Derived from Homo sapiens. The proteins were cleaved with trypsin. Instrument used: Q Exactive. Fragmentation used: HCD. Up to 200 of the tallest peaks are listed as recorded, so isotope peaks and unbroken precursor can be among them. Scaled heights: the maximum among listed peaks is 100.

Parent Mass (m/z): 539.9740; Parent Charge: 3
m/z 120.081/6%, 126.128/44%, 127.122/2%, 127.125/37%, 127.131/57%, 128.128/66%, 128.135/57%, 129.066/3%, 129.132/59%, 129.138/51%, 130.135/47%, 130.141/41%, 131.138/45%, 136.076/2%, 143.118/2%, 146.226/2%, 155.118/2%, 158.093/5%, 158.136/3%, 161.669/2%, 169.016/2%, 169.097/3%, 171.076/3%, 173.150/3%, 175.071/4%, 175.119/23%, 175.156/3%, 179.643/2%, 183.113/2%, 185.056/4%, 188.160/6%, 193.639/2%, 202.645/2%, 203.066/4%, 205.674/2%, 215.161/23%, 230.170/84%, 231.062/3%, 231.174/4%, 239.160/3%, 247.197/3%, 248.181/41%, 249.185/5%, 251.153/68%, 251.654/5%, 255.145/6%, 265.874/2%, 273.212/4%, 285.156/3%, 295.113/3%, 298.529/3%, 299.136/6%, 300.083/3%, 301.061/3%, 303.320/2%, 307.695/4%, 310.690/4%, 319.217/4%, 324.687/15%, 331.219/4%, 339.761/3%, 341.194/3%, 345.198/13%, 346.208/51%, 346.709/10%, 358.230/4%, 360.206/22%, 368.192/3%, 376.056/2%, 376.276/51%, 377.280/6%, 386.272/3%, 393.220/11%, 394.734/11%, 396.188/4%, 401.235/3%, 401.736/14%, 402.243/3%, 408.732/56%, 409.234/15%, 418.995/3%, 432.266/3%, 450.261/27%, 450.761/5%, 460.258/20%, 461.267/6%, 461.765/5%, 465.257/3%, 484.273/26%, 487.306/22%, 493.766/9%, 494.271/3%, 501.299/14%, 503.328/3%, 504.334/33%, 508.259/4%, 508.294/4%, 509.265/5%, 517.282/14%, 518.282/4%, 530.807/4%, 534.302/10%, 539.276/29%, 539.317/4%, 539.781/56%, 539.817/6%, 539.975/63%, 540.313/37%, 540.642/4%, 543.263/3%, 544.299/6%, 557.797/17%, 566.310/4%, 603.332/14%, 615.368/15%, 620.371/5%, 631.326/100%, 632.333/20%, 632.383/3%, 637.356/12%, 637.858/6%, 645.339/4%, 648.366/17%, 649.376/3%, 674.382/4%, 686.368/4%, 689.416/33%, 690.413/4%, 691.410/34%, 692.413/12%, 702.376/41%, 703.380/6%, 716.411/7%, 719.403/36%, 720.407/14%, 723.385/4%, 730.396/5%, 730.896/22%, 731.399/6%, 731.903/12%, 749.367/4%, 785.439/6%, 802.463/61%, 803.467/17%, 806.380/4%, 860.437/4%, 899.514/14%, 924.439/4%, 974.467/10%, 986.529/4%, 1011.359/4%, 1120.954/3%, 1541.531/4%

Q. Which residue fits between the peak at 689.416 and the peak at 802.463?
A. The gap comes to 113.047. The residue that fits is proline (P) with oxidation, residue mass 113.048.

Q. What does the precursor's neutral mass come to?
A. M = (m/z − 1.00728) × 3 = 1616.900 Da.

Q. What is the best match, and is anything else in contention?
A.
* [TMT6plex]-RDFAPP[Oxidation]GQQK[TMT6plex] (90%)

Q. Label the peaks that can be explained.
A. y1 at 376.276, y2 at 504.334, y4 at 689.416, y5 at 802.463, y5²⁺ at 401.736, y6 at 899.514, y6²⁺ at 450.261, b1 at 386.272, b1²⁺ at 193.639, b2 at 501.299, b2²⁺ at 251.153, b3 at 648.366, b3²⁺ at 324.687, b4 at 719.403, b4²⁺ at 360.206, b5²⁺ at 408.732, b6²⁺ at 465.257, b7 at 986.529, b7²⁺ at 493.766, b8²⁺ at 557.797, y2-NH3 at 487.306, y3-NH3 at 615.368, y5-NH3 at 785.439, y5-NH3²⁺ at 393.220, b2-NH3 at 484.273, b4-NH3 at 702.376, a3 at 620.371, a4 at 691.410, prec-NH3³⁺ at 534.302, prec³⁺ at 539.975, int AP at 169.097, int P[Oxidation]G at 171.076, int P[Oxidation]GQ at 299.136, int PP[Oxidation]GQ at 396.188, imm(F) at 120.081, intact tag at 230.170, tag reporter at 126.128, tag reporter at 127.122, tag reporter at 127.125, tag reporter at 127.131, tag reporter at 128.128, tag reporter at 128.135, tag reporter at 129.132, tag reporter at 129.138, tag reporter at 130.135, tag reporter at 130.141, tag reporter at 131.138, intact tag isotope at 231.174, b2²⁺ isotope at 251.654, y1 isotope at 377.280, b5²⁺ isotope at 409.234, y6²⁺ isotope at 450.761, b7²⁺ isotope at 494.271, prec³⁺ isotope at 540.313, y4 isotope at 690.413, a4 isotope at 692.413, b4-NH3 isotope at 703.380, b4 isotope at 720.407, y5 isotope at 803.467

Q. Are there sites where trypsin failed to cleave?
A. 1, located after R1.

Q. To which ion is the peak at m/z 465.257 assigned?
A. m/z 465.257 is identified as b6²⁺, representing the first 6 residues (RDFAPP), charge 2+.